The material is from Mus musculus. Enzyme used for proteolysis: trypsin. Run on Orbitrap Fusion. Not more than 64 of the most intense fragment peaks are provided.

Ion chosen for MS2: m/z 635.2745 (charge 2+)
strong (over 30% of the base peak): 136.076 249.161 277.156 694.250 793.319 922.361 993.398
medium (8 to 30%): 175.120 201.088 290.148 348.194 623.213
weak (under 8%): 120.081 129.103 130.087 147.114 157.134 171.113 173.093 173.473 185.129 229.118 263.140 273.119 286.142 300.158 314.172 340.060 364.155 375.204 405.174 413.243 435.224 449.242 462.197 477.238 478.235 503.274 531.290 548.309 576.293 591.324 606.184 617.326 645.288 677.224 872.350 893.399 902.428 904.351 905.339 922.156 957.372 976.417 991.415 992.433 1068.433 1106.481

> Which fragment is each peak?
| m/z | ion |
|---|---|
| 175.120 | y1 |
| 290.148 | y2 |
| 405.174 | y3 |
| 462.197 | y4 |
| 623.213 | y5 |
| 694.250 | y6 |
| 793.319 | y7 |
| 922.361 | y8 |
| 993.398 | y9 |
| 1106.481 | y10 |
| 277.156 | b2 |
| 348.194 | b3 |
| 477.238 | b4 |
| 273.119 | y2-NH3 |
| 606.184 | y5-NH3 |
| 677.224 | y6-NH3 |
| 904.351 | y8-H2O |
| 905.339 | y8-NH3 |
| 249.161 | a2 |
| 449.242 | a4 |
| 157.134 | int(LA-CO) |
| 171.113 | int(VA) |
| 173.093 | int(AE-CO) |
| 185.129 | int(LA) |
| 201.088 | int(AE) |
| 229.118 | int(EV) |
| 300.158 | int(AEV) |
| 314.172 | int(LAE) |
| 413.243 | int(LAEV) |
| 136.076 | Imm-Y |

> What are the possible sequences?
YLAEVAC(+58.01)GDDR (prob. 0.99)